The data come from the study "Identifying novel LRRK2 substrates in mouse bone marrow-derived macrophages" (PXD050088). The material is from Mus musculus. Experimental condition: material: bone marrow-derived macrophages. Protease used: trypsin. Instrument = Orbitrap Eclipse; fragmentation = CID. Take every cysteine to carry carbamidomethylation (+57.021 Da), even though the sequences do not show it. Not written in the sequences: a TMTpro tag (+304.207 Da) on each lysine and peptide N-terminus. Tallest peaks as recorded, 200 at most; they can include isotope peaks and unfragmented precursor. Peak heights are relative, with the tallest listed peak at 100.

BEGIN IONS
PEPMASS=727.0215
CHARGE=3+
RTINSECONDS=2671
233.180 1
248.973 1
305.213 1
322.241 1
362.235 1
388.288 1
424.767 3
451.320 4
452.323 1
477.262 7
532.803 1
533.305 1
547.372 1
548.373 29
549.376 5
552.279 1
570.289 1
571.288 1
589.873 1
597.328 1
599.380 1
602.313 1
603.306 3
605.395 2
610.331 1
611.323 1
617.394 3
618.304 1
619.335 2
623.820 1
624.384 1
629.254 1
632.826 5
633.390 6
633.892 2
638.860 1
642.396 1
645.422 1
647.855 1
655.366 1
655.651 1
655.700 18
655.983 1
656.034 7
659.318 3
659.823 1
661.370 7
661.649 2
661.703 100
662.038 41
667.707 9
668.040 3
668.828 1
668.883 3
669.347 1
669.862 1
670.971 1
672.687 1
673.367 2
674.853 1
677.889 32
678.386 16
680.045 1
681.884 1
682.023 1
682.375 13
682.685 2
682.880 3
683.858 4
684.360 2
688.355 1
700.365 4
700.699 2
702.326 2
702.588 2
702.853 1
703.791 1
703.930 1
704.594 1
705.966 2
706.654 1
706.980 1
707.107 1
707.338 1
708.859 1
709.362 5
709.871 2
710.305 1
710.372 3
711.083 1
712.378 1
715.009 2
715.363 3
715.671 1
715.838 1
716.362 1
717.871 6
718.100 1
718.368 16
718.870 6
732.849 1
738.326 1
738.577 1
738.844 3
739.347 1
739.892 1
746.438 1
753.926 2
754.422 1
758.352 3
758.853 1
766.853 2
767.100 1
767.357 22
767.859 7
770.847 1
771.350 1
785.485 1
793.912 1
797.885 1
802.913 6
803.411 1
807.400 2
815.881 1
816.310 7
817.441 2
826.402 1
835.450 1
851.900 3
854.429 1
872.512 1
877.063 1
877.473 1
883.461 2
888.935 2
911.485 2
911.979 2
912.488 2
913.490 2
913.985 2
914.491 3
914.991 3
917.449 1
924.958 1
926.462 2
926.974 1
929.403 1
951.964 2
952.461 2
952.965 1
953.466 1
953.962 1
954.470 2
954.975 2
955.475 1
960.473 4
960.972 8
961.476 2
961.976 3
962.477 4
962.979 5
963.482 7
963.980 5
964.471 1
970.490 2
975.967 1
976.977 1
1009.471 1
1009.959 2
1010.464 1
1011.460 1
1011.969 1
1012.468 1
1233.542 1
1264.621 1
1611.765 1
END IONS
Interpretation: GDGS[+79.9663]DSKES[+79.9663]PK - 99%
Modifications: phosphorylation on S4 and phosphorylation on S9
Share of listed intensity explained: 24%
Backbone bonds with an ion: 8 of 10
From protein: La-related protein 1 (Larp1, Q6ZQ58)
Species: Mus musculus
Order not shown by the fragments: G3-S4, K7-E8
Ion assignments: 305.213 tag ion | 362.235 b1 | 451.320 y1 | 452.323 y1 isotope | 477.262 b2 | 548.373 y2 | 549.376 y2 isotope | 589.873 y5-H3PO4++ | 603.306 b4-H3PO4 | 617.394 y3-H3PO4 | 619.335 b7-H3PO4++ | 633.390 y6-H3PO4++ | 633.892 y6-H3PO4++ isotope | 638.860 y5++ | 659.318 b7-H2O++ | 659.823 b7-H2O++ isotope | 673.367 y6-H2O++ | 682.375 y6++ | 682.880 y6++ isotope | 683.858 b8-H3PO4++ | 684.360 b8-H3PO4++ isotope | 715.363 y3 | 716.362 y3 isotope | 732.849 b8++ | 739.892 y7++ | 746.438 y4-H3PO4 | 767.357 b9-H3PO4++ | 767.859 b9-H3PO4++ isotope | 802.913 y9-H3PO4++ | 803.411 y9-H3PO4++ isotope | 815.881 b10-H3PO4++ | 816.310 b5 | 826.402 y4-H2O | 851.900 y9++